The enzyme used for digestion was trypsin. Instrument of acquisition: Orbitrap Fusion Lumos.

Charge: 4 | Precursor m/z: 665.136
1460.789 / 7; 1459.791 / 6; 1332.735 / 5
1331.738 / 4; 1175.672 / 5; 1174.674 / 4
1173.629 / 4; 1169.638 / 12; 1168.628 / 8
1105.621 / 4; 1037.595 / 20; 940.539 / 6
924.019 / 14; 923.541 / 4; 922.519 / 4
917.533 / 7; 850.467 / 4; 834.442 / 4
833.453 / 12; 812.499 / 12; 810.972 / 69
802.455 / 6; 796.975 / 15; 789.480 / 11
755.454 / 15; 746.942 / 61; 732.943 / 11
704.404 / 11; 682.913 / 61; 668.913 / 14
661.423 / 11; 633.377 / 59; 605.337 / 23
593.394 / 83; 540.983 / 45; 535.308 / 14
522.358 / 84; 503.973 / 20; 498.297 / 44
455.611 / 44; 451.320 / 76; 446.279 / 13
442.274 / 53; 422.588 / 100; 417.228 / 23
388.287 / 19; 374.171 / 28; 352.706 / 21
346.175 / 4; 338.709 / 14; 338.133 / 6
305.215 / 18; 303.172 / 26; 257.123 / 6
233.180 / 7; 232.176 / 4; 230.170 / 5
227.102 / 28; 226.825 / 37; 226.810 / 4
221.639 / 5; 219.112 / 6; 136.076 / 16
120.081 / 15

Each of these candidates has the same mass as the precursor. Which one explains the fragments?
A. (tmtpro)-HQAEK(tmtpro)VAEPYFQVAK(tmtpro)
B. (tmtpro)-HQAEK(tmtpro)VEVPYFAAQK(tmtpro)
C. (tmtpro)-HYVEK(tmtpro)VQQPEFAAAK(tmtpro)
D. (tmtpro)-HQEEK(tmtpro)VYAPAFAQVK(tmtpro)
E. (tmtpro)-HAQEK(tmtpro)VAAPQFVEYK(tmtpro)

Option C. Matched b and y ions per candidate: 4 for A, 3 for B, 22 for C, 3 for D and 3 for E.

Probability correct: 0.99
Interpreted peaks: 451.32: y1; 522.36: y2; 593.39: y3; 940.54: y6; 1037.60: y7; 442.27: b1; 221.64: b1++; 605.34: b2; 303.17: b2++; 704.40: b3; 352.71: b3++; 833.45: b4; 417.23: b4++; 633.38: b5++; 422.59: b5+++; 682.91: b6++; 455.61: b6+++; 746.94: b7++; 498.30: b7+++; 810.97: b8++; 540.98: b8+++; 924.02: b10++; 802.46: b8-NH3++; 219.11: int. FA; 227.10: int. PE; 257.12: int. QQ; 374.17: int. PEF; 661.42: int. VEK(tmtpro); 789.48: int. EK(tmtpro)VQ; 120.08: immonium F; 136.08: immonium Y; 305.22: whole tag